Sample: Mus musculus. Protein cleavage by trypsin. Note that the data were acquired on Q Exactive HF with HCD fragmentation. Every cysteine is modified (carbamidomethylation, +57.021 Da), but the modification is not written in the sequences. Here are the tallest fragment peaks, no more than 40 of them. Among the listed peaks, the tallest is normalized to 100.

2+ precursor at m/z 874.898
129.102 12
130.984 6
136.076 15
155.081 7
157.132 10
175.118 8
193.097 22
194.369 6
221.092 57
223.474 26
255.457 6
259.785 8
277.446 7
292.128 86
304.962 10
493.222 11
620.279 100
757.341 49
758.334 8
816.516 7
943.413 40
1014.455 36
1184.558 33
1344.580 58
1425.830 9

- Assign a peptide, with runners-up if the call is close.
  GYAICGLAWHPTCSR (prob. 0.99)

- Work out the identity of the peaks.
  175.12,y1
620.28,y5
757.34,y6
943.41,y7
1014.46,y8
1184.56,y10
1344.58,y11
221.09,b2
292.13,b3
193.10,a2
136.08,imm. Y